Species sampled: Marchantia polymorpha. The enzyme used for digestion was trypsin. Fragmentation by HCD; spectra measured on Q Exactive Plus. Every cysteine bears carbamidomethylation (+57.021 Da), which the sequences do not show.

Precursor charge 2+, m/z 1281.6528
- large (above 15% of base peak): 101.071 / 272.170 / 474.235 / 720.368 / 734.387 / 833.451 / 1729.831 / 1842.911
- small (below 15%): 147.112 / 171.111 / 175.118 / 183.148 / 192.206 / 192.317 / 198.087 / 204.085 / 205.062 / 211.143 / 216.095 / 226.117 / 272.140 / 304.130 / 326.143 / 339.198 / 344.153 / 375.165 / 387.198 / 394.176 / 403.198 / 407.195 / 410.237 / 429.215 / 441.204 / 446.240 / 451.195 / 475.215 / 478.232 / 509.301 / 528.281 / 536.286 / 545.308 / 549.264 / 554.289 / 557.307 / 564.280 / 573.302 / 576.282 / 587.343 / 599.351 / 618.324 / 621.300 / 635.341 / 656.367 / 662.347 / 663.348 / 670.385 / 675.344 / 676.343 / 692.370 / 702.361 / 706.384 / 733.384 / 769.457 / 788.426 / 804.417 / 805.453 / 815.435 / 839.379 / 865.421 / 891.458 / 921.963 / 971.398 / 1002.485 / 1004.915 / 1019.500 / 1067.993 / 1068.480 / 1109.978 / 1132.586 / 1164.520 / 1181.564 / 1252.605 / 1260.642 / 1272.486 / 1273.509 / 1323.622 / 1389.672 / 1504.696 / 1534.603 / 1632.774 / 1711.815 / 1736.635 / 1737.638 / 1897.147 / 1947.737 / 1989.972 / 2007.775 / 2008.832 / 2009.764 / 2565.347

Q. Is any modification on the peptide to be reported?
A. Yes, it is modified: oxidation on M5.

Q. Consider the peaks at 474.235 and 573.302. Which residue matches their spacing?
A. The interval measures 99.067 and matches valine (V), residue mass 99.068.

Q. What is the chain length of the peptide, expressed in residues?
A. The peptide has 24 residues.

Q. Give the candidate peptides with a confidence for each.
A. VAVGM(ox)VFLPQDEQLQSAALAAMEK
Confidence: confident
Also possible: none found

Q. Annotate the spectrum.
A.
147.112  y1
407.195  y3
478.232  y4
549.264  y5
662.347  y6
733.384  y7
804.417  y8
891.458  y9
1019.500  y10
1132.586  y11
1260.642  y12
1389.672  y13
1504.696  y14
1632.774  y15
1729.831  y16
865.421  y16++
1842.911  y17
921.963  y17++
1989.972  y18
171.111  b2
474.235  b5
573.302  b6
720.368  b7
833.451  b8
1002.485  y10-NH3
1711.815  y16-H2O
410.237  b5-CH4SO
509.301  b6-CH4SO
656.367  b7-CH4SO
702.361  b7-H2O
769.457  b8-CH4SO
815.435  b8-H2O
446.240  a5
545.308  a6
692.370  a7
805.453  a8
304.130  internal VGM(ox)
339.198  internal LPQ
375.165  internal AVGM(ox)
394.176  internal M(ox)VF
403.198  internal VGM(ox)V
451.195  internal GM(ox)VF
101.071  imm. Q

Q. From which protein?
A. glutamate synthase (ferredoxin) (AXG93_3217s1470, A0A176VWF3), residues 198 to 221.

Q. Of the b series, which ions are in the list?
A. b2, b5, b6, b7 and b8.

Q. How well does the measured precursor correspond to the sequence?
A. The deviation from the calculated m/z of 1281.6507 is +1.6 ppm.